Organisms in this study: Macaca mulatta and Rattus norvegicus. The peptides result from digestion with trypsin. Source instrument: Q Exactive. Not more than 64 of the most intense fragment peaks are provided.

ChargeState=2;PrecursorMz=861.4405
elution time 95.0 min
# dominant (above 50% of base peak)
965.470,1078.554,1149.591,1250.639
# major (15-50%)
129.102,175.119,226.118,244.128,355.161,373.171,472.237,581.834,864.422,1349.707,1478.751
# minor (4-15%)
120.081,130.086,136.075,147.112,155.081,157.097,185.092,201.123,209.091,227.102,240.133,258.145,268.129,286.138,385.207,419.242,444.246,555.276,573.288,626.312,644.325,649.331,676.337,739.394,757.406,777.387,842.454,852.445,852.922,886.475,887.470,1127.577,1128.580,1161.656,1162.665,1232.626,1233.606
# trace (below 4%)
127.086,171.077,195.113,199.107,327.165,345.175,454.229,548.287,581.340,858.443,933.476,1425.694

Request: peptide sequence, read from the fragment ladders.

The neutral mass calculated from the precursor m/z 861.4405 and charge 2+ is 1720.866 Da.

y ions read from the C-terminal end; the starting point is water plus a proton (19.018):
y1 175.119: +156.101 = R
y3 419.242: +244.123 = a gap that could be F + P, or L/I + M
y4 548.287: +129.045 = E
y5 649.331: +101.044 = T
y6 777.387: +128.056 = Q
y7 864.422: +87.035 = S
y8 965.470: +101.048 = T
y9 1078.554: +113.084 = L/I
y10 1149.591: +71.037 = A
y11 1250.639: +101.048 = T
y12 1349.707: +99.068 = V
y13 1478.751: +129.044 = E
MH+ exceeds the last y ion by 243.12, corresponding to a gap that could be D + K, or R + S

b ions read from the N-terminal end; the starting point is a proton (1.007):
b2 244.128: +243.121 = a gap that could be D + K, or G + W, or R + S
b3 373.171: +129.043 = E
b4 472.237: +99.066 = V
b5 573.288: +101.051 = T
b6 644.325: +71.037 = A
b7 757.406: +113.081 = L/I

From these steps alone: <gap 243.121>EVTALTSQTE<gap 244.123>R. Any L could be I.

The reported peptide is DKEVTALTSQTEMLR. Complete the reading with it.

243.121 Da is DK, whose residues add up to 243.122.
244.123 Da is ML, whose residues add up to 244.125.
Total: 1720.867 Da calculated, 1720.866 Da from the precursor.

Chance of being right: 0.99
Peak assignments: 175.119 is y1; 201.123 is internal VT; 226.118 is b2-H2O; 227.102 is b2-NH3; 240.133 is internal KE-H2O; 244.128 is b2; 258.145 is internal KE; 345.175 is a3; 355.161 is b3-H2O; 373.171 is b3; 419.242 is y3; 444.246 is a4; 454.229 is b4-H2O; 472.237 is b4; 548.287 is y4; 555.276 is b5-H2O; 573.288 is b5; 626.312 is b6-H2O; 644.325 is b6; 649.331 is y5; 739.394 is b7-H2O; 757.406 is b7; 777.387 is y6; 852.922 is precursor-NH3(2+); 864.422 is y7; 965.470 is y8; 1078.554 is y9; 1149.591 is y10; 1232.626 is y11-H2O; 1233.606 is y11-NH3; 1250.639 is y11; 1349.707 is y12; 1478.751 is y13